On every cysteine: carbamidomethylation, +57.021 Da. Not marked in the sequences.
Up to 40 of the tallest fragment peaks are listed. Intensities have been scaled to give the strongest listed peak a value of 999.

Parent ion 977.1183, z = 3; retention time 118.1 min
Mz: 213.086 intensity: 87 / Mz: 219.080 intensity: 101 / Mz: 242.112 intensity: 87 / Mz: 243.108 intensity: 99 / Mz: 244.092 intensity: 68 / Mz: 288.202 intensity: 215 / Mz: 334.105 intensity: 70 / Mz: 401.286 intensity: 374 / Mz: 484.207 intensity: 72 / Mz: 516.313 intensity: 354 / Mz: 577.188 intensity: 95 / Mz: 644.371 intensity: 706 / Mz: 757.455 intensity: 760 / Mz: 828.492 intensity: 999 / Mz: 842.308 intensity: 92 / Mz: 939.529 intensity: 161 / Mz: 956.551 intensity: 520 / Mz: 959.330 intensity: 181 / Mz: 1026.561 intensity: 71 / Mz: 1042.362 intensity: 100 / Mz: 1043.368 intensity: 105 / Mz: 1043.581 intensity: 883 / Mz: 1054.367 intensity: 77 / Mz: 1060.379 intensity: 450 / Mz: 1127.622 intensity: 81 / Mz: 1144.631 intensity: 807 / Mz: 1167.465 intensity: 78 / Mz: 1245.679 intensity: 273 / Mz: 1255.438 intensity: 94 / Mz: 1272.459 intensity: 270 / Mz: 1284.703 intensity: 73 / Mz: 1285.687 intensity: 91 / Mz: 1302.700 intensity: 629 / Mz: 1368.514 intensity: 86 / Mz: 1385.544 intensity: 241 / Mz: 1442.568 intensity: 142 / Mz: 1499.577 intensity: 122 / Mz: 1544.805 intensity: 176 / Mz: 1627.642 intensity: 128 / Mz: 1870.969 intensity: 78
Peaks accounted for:
y7 828.492
y9 1043.581
y10 1144.631
y6 757.455
y5 644.371
y12 1302.700
y8 956.551
b9 1060.379
y3 401.286
y4 516.313
y11 1245.679
b11 1272.459
b12 1385.544
y2 288.202
b8 959.330
y15 1544.805
y8-NH3 939.529
b13 1442.568
b15 1627.642
b14 1499.577
b9-H2O+i 1043.368
b2 219.080
b9-H2O 1042.362
GGQ internal 243.108
b5 577.188
b11-NH3 1255.438
PD internal 213.086
b12-NH3 1368.514
y9-NH3 1026.561
b3 334.105
NE internal 244.092
Top candidate: SMDNENMHTPDIGGQGTTSQAIQDIIR (99%)
Molecular formula: C118H193N37O46S2
Calculated mass: 2928.3342 Da
Intensity explained: 93%
Cleavages seen: 20 of 26
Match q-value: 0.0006
Protein match: Isocitrate dehydrogenase [NAD] subunit gamma 1, mitochondrial (Idh3g, P70404)
Protein's organism: Mus musculus
Measured neutral mass: 2928.333 Da
Termini: one end was not made by the enzyme
Stretches of unproven order: S1-M2, N4-E5, N6-H8, P10-D11, I26-R27

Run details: The sample under study is from Mus musculus. Digestion of the proteins employed trypsin. The mass spectrometer used was Q Exactive Plus, with HCD as the fragmentation method.